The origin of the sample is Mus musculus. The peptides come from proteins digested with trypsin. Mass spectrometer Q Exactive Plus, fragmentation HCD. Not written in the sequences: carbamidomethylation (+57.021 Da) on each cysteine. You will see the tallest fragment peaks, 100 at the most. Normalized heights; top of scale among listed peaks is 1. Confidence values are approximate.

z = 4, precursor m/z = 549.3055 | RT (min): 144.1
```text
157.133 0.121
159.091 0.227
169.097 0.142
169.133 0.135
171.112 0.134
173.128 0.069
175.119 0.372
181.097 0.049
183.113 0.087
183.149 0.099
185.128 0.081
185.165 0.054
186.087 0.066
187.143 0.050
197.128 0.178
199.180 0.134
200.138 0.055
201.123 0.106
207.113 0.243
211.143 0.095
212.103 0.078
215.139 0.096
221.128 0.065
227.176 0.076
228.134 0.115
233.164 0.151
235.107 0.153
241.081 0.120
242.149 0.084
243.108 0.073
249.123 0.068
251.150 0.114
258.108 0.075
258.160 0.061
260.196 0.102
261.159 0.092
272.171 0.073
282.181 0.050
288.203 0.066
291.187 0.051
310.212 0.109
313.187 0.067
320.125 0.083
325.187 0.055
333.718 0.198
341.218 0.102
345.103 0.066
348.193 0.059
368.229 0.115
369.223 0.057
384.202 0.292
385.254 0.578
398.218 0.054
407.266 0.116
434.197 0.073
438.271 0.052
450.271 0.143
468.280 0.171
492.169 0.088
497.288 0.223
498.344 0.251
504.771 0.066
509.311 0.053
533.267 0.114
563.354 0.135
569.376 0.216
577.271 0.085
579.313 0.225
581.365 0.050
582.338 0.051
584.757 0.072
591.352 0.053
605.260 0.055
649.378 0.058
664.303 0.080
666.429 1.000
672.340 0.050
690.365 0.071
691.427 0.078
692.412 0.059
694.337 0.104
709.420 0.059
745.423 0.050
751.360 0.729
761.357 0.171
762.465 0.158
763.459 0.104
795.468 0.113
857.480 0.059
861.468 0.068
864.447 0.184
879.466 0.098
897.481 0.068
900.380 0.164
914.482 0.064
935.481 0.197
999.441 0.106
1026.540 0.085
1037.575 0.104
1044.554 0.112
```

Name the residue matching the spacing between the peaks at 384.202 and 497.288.
The peaks are 113.086 apart, matching leucine or isoleucine (L/I) with residue mass 113.084.

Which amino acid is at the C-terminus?
R, arginine.

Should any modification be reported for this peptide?
No modification to report.

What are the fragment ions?
- 175.119: y1
- 288.203: y2
- 385.254: y3
- 498.344: y4
- 569.376: y5
- 666.429: y6
- 333.718: y6++
- 795.468: y7
- 1037.575: y10
- 384.202: b3
- 497.288: b4
- 348.193: b6++
- 897.481: b8
- 1044.554: b9
- 579.313: b10++
- 368.229: y3-NH3
- 879.466: b8-H2O
- 1026.540: b9-H2O
- 228.134: IGG internal
- 243.108: GGQ internal
- 282.181: PAL internal
- 398.218: FHL internal

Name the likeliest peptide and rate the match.
VFHLPTTTFIGGQEPALPLR [near certain, 99%]
Probably mixed in: LGTPVLQALGDGDFIK/3 at m/z 548.64, with b2 171.112, y2 260.196, y3 407.266, b5 468.280, b6 581.365, y6 694.337, b7 709.420, y7 751.360, y8 864.447, y9 935.481